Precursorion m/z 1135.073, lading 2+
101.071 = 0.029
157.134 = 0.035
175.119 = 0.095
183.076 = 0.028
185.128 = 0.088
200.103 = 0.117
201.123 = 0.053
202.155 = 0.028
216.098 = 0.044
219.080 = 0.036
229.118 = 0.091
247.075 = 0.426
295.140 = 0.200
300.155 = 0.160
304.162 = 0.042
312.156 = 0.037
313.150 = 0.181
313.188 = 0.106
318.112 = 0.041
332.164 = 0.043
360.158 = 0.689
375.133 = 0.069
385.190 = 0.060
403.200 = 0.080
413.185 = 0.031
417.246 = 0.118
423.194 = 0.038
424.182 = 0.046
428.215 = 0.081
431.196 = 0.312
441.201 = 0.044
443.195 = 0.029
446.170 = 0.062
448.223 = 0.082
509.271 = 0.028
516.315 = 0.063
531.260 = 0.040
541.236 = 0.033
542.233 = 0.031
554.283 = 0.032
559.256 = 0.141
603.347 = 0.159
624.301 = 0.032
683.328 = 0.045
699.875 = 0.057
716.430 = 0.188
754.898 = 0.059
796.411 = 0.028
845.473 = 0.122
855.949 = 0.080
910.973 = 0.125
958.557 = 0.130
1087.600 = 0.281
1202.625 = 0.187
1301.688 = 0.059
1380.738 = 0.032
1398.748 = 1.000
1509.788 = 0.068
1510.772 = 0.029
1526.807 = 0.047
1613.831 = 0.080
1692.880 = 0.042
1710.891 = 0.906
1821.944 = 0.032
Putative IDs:
* MDLAQPSQPVDELELSVLER	99%
Mods: none; Elemental formula: C97H161N25O35S; Theoretical neutral mass: 2268.1308 Da; Bond coverage: 18 of 19; Order not fixed by the main ion series: M1-D2
Peak identities: 101.071 immonium Q, 157.134 internal LA-CO, 175.119 y1, 185.128 internal LA, 200.103 internal AQ, 201.123 internal LS, 216.098 internal SQ, 219.080 a2, 229.118 internal DL, 247.075 b2, 295.140 internal QPS-H2O, 300.155 internal DLA, 304.162 y2, 312.156 internal PVD, 313.150 internal QPS, 313.188 internal LAQ, 332.164 a3, 360.158 b3, 403.200 a4, 413.185 b4-H2O, 417.246 y3, 428.215 internal DLAQ, 431.196 b4, 441.201 internal PVDE, 509.271 internal PSQPV, 516.315 y4, 531.260 a5, 542.233 b5-NH3, 554.283 internal PVDEL, 559.256 b5, 603.347 y5, 624.301 internal PSQPVD, 683.328 internal PVDELE, 699.875 y12^2, 716.430 y6, 754.898 y13-H2O^2, 845.473 y7, 855.949 y15^2, 910.973 y16-H2O^2, 958.557 y8, 1087.600 y9, 1202.625 y10, 1301.688 y11, 1380.738 y12-H2O, 1398.748 y12, 1509.788 y13-NH3, 1526.807 y13, 1613.831 y14, 1692.880 y15-H2O, 1710.891 y15

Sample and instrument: The sample: run type: standard. Ion dissociation was performed by HCD. No biological sample was used; the peptides were synthesised.